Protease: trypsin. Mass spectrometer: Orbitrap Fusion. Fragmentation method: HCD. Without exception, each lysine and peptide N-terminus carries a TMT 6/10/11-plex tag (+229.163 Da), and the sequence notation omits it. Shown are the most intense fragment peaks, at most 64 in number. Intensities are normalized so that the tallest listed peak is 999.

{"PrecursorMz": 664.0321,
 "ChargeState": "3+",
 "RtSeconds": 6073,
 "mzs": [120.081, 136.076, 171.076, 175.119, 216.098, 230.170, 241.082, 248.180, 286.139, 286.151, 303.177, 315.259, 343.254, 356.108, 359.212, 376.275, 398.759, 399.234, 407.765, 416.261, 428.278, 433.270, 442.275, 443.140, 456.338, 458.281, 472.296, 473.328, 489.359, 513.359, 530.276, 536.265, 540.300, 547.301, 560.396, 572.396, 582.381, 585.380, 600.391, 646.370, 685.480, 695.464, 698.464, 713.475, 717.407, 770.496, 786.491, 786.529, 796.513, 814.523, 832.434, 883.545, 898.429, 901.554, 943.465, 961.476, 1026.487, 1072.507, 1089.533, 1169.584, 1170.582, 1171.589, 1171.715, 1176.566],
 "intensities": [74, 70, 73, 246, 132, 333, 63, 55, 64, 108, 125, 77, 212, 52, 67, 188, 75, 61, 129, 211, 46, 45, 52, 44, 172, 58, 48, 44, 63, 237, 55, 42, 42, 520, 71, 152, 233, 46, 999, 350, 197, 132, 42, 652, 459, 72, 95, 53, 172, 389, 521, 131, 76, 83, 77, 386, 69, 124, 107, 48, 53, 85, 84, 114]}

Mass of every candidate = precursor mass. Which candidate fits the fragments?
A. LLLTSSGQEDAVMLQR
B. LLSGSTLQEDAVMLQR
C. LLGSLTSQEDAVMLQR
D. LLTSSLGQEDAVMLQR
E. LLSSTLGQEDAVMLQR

Candidate C: LLGSLTSQEDAVMLQR. The counts of b and y ions that match are 13 for A, 14 for B, 17 for C, 13 for D and 13 for E.

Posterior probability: 99%
Peaks accounted for: 175.119 y1+, 216.098 internal-SQ, 230.170 intact tag, 286.139 internal-DAV, 286.151 y2-NH3+, 303.177 y2+, 315.259 a1+, 343.254 b1+, 399.234 y3-NH3+, 416.261 y3+, 456.338 b2+, 513.359 b3+, 530.276 y4-NH3+, 536.265 y9-H2O++, 547.301 y4+, 572.396 a4+, 582.381 b4-H2O+, 600.391 b4+, 646.370 y5+, 685.480 a5+, 695.464 b5-H2O+, 713.475 b5+, 717.407 y6+, 786.529 a6+, 796.513 b6-H2O+, 814.523 b6+, 832.434 y7+, 883.545 b7-H2O+, 901.554 b7+, 943.465 y8-H2O+, 961.476 y8+, 1072.507 y9-NH3+, 1089.533 y9+, 1176.566 y10+